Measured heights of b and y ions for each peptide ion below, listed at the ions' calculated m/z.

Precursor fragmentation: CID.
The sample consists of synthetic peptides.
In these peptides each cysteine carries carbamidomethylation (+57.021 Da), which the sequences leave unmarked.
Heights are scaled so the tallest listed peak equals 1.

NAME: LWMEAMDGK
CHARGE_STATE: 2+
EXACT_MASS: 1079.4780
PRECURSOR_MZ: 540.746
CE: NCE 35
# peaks
204.1343 (0.03) [y2]
261.1230 (0.01) [y5++]
300.1707 (0.44) [b2]
319.1612 (0.04) [y3]
391.1646 (0.03) [y7++]
431.2112 (0.06) [b3]
450.2017 (0.05) [y4]
484.2042 (0.06) [y8++]
521.2388 (0.08) [y5]
560.2537 (0.04) [b4]
631.2908 (0.03) [b5]
650.2814 (0.19) [y6]
762.3314 (0.03) [b6]
781.3219 (1.00) [y7]
877.3583 (0.04) [b7]
934.3798 (0.01) [b8]
967.4012 (0.05) [y8]

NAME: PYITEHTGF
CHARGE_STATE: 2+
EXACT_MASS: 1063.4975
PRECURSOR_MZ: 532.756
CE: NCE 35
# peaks
166.0863 (0.05) [y1]
223.1077 (0.03) [y2]
231.1108 (0.01) [y4++]
261.1234 (0.60) [b2]
295.6321 (0.01) [y5++]
324.1554 (0.07) [y3]
346.1559 (0.01) [y6++]
371.1819 (0.08) [b6++]
374.2074 (0.18) [b3]
402.6980 (0.01) [y7++]
421.7058 (0.23) [b7++]
450.2165 (0.12) [b8++]
461.2143 (0.13) [y4]
475.2551 (0.06) [b4]
484.2296 (0.01) [y8++]
590.2569 (0.08) [y5]
604.2977 (0.05) [b5]
691.3046 (0.56) [y6]
741.3566 (0.19) [b6]
804.3887 (1.00) [y7]
842.4043 (0.03) [b7]
899.4258 (0.03) [b8]
967.4520 (0.18) [y8]

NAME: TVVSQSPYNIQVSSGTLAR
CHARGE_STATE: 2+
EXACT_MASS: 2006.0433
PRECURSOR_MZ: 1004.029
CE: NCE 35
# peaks
300.1918 (0.01) [b3]
359.2401 (0.04) [y3]
387.2238 (0.02) [b4]
460.2878 (0.02) [y4]
515.2824 (0.04) [b5]
516.2958 (0.01) [y10++]
517.3093 (0.08) [y5]
573.3173 (0.01) [y11++]
602.3144 (0.12) [b6]
604.3413 (0.15) [y6]
691.3734 (0.73) [y7]
699.3672 (0.01) [b7]
703.3754 (0.10) [y13++]
746.8914 (0.09) [y14++]
790.4418 (0.35) [y8]
810.9207 (0.06) [y15++]
854.4366 (0.36) [y16++]
862.4305 (0.03) [b8]
903.9709 (0.40) [y17++]
918.5003 (0.68) [y9]
976.4734 (0.06) [b9]
1031.5844 (0.18) [y10]
1089.5575 (0.27) [b10]
1145.6273 (0.17) [y11]
1217.6161 (0.08) [b11]
1308.6907 (0.03) [y12]
1316.6844 (0.24) [b12]
1403.7166 (0.04) [b13]
1405.7434 (1.00) [y13]
1490.7485 (0.02) [b14]
1492.7754 (0.44) [y14]
1547.7700 (0.01) [b15]
1620.8340 (0.03) [y15]
1648.8177 (0.02) [b16]
1707.8661 (0.04) [y16]
1761.9017 (0.02) [b17]
1806.9344 (0.01) [y17]
1832.9388 (0.03) [b18]